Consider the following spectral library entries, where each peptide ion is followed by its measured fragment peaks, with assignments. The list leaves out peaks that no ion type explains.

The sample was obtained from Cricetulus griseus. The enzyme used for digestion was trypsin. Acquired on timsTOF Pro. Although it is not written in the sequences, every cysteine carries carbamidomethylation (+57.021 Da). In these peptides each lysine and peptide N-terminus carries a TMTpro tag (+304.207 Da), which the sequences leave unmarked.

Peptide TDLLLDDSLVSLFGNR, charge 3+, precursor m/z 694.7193
120.083[467] (imm(F))
175.118[265] (y1)
405.214[193] (internal SLFG)
493.252[84] (y4)
521.287[573] (b2)
606.337[138] (y5)
634.371[746] (b3)
747.452[999] (b4)
792.431[592] (y7)
860.540[121] (b5)
Estimated probability: 0.99

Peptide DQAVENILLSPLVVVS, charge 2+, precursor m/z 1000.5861
183.149[385] (internal PL-CO)
211.145[332] (internal PL)
226.083[45] (internal EN-H2O)
244.094[44] (internal EN)
310.212[63] (internal PLV)
397.242[148] (internal SPLV)
409.281[104] (internal PLVV)
508.345[59] (internal PLVVV)
613.389[109] (y6)
619.333[55] (b3)
700.419[40] (y7)
718.403[179] (b4)
847.443[230] (b5)
961.489[489] (b6)
1074.571[999] (b7)
1187.655[995] (b8)
1300.739[639] (b9)
1369.767[329] (b10-H2O)
1387.772[702] (b10)
1466.806[108] (b11-H2O)
1579.906[40] (b12-H2O)
1597.902[145] (b12)
1678.963[38] (b13-H2O)
1779.031[47] (b14-NH3)
1796.036[55] (b14)
Estimated probability: 0.99

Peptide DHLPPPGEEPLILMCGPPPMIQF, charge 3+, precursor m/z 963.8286
195.114[118] (internal PP)
276.133[63] (y2-H2O)
536.289[49] (internal PPPMI)
607.270[52] (internal PPPGEE)
664.351[67] (internal PPPMIQ)
670.382[355] (b3)
732.373[138] (y6)
829.427[150] (y7)
886.440[64] (y8)
1276.650[251] (b9)
1373.690[55] (b10)
1458.784[71] (a11)
1486.776[538] (b11)
1571.870[110] (a12)
1599.864[887] (b12)
1712.954[751] (b13)
1843.990[295] (b14)
2004.013[102] (b15)
2061.038[999] (b16)
2158.085[286] (b17)
2255.156[69] (b18)
2483.230[109] (b20)
Estimated probability: 0.99